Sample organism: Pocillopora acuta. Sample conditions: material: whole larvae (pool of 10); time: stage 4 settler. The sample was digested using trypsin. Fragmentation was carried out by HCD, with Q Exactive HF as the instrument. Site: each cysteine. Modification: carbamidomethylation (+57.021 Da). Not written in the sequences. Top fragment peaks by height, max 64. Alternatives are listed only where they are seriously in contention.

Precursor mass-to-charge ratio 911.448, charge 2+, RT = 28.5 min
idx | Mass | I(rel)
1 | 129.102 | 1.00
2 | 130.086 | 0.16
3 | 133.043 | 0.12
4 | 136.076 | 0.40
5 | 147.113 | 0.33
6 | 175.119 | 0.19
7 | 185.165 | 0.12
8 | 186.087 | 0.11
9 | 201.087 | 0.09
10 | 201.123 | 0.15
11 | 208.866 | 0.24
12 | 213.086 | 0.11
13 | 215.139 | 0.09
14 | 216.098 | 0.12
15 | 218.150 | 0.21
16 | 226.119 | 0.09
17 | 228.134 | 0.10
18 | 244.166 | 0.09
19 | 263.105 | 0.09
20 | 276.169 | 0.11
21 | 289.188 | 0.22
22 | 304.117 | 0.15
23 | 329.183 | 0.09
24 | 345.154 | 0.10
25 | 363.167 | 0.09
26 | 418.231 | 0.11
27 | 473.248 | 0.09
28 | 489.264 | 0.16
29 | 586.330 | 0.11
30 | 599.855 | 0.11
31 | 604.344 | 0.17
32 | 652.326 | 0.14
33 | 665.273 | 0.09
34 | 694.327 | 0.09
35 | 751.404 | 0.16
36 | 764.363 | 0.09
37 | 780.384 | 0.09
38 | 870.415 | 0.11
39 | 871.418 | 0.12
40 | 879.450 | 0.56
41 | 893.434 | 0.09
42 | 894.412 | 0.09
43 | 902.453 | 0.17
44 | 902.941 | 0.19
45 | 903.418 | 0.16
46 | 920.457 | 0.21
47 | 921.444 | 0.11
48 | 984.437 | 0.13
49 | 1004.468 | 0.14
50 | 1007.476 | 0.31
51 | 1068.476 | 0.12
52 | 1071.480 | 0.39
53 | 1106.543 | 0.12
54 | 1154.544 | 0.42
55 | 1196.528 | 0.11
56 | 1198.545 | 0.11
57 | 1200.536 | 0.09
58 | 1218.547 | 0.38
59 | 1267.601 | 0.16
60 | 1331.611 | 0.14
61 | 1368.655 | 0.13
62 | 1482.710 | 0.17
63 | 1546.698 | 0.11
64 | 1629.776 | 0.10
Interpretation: KFNTLFSGM(ox)QYAEAAK
Conf.: 0.99
Elemental formula: C82H124N20O25S; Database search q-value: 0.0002; Order not shown by the fragments: K1-F2, N3-T4, G8-M9
Labelled peaks: y1 (147.11), y2 (218.15), y3 (289.19), y4 (418.23), y5 (489.26), y6 (652.33), y7 (780.38), y9 (984.44), y10 (1071.48), y11 (1218.55), y12 (1331.61), y14 (1546.70), b2 (276.17), b5 (604.34), b6 (751.40), y1-H2O (129.10), y1-NH3 (130.09), y2-NH3 (201.12), y10-CH4SO (1007.48), y11-CH4SO (1154.54), y11-H2O (1200.54), y14-CH4SO (1482.71), y15-CH4SO (1629.78), b4-H2O (473.25), b5-H2O (586.33), b12-NH3^2 (694.33), parent-H2O^2 (902.45), parent-NH3^2 (902.94), internal FNT-H2O (345.15), internal FNT (363.17), Imm-Y (136.08)